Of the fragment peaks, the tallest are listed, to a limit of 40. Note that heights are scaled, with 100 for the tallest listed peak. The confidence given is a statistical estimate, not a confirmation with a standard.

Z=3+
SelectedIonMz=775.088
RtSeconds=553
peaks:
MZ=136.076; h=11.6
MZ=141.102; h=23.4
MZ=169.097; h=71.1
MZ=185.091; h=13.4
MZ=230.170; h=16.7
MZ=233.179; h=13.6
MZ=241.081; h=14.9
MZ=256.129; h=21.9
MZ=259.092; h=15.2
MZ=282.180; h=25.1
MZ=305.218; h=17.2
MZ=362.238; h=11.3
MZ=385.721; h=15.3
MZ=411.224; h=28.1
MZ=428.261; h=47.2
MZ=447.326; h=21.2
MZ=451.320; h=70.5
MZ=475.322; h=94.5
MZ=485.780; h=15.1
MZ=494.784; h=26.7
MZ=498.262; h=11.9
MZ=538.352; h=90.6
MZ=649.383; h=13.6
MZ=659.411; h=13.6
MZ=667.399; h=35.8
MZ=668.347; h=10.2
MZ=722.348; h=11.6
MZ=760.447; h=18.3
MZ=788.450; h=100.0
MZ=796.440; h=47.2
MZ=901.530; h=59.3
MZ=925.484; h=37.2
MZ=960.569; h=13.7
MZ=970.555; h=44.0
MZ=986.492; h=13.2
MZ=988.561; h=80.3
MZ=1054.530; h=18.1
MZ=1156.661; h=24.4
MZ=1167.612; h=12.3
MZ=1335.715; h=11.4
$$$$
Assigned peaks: 451.320 y1 +K(tmtpro) | 538.352 y2 +S | 667.399 y3 +E | 796.440 y4 +E | 925.484 y5 +E | 1054.530 y6 +E | 1167.612 y7 +I | 1335.715 y9 +PA | 668.347 y9²⁺ | 362.238 b1 +(tmtpro)-G | 475.322 b2 +L | 659.411 b4 +PS | 788.450 b5 +E | 901.530 b6 +L | 988.561 b7 +S | 1156.661 b9 +PA | 649.383 y3-H2O | 970.555 b7-H2O | 447.326 a2 | 960.569 a7 | 141.102 int PA-CO | 169.097 int PA | 185.091 int PS | 241.081 int EE-H2O | 256.129 int SPA | 259.092 int EE | 282.180 int PAI | 411.224 int PAIE | 305.218 intact tag
Shortlist:
- (tmtpro)-GLPSELSPAIEEEESK(tmtpro) | high
Elemental formula: C89[13C]14H169N19[15N]4O36
Matched intensity: 84%
Bonds covered: 13 of 15
Protein: Inositol 1,4,5-triphosphate receptor associated 1 (IRAG1, Q9Y6F6)
Location: 475-490
Taxon: Homo sapiens

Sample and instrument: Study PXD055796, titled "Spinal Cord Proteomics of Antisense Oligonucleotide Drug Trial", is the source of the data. Material from Homo sapiens was analysed. The sample: run type: fraction series; material: spinal cord tissue; extract: high-pH reversed-phase peptide fraction; fraction: 56. Digestion was done with trypsin. How were the spectra acquired? On Orbitrap Astral, using HCD.